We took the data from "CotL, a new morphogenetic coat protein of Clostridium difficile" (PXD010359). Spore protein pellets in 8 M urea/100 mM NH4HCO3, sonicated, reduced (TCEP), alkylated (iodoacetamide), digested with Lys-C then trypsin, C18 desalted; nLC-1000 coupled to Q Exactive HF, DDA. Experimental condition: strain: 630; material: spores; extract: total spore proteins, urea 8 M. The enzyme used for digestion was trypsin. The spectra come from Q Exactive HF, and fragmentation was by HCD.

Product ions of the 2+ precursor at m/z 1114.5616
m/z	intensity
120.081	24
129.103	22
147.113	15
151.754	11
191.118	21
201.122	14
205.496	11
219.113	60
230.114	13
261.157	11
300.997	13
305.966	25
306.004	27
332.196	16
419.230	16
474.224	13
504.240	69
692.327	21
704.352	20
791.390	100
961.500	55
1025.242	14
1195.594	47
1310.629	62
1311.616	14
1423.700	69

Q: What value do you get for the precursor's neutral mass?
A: It is 2227.109 Da, since (m/z − 1.00728) × 2 gives that value.

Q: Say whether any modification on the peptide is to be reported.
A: Modifications to report: none.

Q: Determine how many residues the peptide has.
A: It contains 21 residues.

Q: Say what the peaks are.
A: 147.113: y1+ +K | 261.157: y2+ +N | 504.240: y4+ +DQ | 704.352: y6+ +SI | 791.390: y7+ +S | 961.500: y9+ +GI | 1195.594: y11+ +SF | 1310.629: y12+ +D | 1423.700: y13+ +L | 219.113: b2+ +AF | 332.196: b3+ +I | 419.230: b4+ +S | 692.327: b7+ +SEG | 129.103: y1-H2O+ | 191.118: a2+ | 201.122: internal IS | 120.081: F immonium

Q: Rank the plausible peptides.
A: AFISSEGILDSFGISSIDQNK [very strong, 99%]

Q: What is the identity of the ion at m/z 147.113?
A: m/z 147.113 = y1+; the last residue (K), charge 1+.

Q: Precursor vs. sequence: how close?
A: Calculated m/z: 1114.5577; error: +3.5 ppm.